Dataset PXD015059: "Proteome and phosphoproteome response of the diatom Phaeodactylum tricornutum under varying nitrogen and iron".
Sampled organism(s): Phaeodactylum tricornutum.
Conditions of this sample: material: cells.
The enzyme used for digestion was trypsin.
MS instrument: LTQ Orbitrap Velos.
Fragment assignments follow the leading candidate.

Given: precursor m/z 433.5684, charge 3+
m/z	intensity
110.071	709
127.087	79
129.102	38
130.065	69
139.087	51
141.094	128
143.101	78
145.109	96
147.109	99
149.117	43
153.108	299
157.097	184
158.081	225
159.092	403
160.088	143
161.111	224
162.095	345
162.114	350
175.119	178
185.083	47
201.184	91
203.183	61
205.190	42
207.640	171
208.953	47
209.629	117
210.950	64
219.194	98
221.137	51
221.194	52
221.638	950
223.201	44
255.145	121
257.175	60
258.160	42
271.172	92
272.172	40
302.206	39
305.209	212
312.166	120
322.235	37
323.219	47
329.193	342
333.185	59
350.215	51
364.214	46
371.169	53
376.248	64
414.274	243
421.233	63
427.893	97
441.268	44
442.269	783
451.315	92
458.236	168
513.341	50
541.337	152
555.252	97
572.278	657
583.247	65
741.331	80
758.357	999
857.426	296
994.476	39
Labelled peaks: 175.119 is y1, 272.172 is y2, 329.193 is y3, 458.236 is y4, 572.278 is y5, 758.357 is y6, 857.426 is y7, 442.269 is b1, 221.638 is b1++, 541.337 is b2, 271.172 is b2++, 364.214 is b3++, 421.233 is b4++, 255.145 is y2-NH3, 312.166 is y3-NH3, 555.252 is y5-NH3, 741.331 is y6-NH3, 371.169 is y6-NH3++, 414.274 is a1, 513.341 is a2, 427.893 is p-NH3+++, 110.071 is imm. H, 159.092 is imm. W
Top hit: [+304.2054]-HVWNEGPR [almost certain, 99%]
Molecular formula: C51[13C]7H87N18[15N]O15 | Precursor mass error: -0.0 ppm | Bond coverage: 7 of 7 | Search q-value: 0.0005 | Protein: Uncharacterized protein (PHATRDRAFT_45889, B7FZ20) | Protein positions: 2050-2057 | Residues whose order the peaks leave open: none